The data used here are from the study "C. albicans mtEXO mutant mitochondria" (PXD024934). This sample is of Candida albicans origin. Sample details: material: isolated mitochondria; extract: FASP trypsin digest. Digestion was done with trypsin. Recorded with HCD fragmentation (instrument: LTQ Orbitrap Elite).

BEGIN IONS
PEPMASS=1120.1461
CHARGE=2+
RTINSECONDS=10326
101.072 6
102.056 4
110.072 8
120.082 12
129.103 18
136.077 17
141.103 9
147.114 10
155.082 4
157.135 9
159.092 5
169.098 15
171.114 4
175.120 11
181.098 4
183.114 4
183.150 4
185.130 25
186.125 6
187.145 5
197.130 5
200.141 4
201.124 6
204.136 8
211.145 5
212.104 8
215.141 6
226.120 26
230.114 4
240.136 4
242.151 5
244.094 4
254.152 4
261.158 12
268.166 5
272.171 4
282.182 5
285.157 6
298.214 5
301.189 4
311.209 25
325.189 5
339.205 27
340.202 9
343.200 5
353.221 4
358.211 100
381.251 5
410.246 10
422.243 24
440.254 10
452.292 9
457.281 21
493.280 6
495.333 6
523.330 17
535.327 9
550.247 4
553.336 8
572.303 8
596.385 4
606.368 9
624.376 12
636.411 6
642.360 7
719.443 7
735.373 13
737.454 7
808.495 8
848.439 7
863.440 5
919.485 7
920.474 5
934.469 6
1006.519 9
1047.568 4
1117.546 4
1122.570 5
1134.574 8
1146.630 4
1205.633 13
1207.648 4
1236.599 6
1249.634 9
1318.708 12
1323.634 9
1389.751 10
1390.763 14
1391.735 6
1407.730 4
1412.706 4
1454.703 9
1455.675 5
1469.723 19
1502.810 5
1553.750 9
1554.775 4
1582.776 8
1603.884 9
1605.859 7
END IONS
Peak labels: 101.072 [Imm-Q], 129.103 [y_1-H2O], 136.077 [Imm-Y], 147.114 [y_1], 157.135 [a_2], 185.130 [b_2], 186.125 [y_2-H2O], 204.136 [y_2], 212.104 [int(PGG)], 226.120 [int(PAG)], 242.151 [int(AGI)], 254.152 [int(VPG)], 261.158 [y_3], 282.182 [int(ALP)], 298.214 [b_3], 339.205 [int(LPAG)], 340.202 [y_4-H2O], 343.200 [int(AGIT)], 353.221 [int(ALPA)], 358.211 [y_4], 440.254 [y_5-NH3], 457.281 [y_5], 495.333 [a_6], 523.330 [b_6], 553.336 [int(PAGITI)], 572.303 [y_6], 636.411 [b_7], 719.443 [b_8-H2O], 735.373 [y_7], 737.454 [b_8], 919.485 [y_9], 1006.519 [y_10], 1117.546 [y_11-NH3], 1134.574 [y_11], 1205.633 [y_12], 1318.708 [y_13], 1389.751 [y_14], 1390.763 [y_14 isotope], 1502.810 [y_15], 1603.884 [y_16]
Sequence: IALPAGITIALAQSALYDVPGGK
Conf.: 99%
PTMs: none | Chemical formula: C103H171N25O30 | Calculated mass: 2238.2624 Da | Precursor error: +6.8 ppm | Share of listed intensity explained: 54% | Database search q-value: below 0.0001 | Measured neutral mass: 2238.278 Da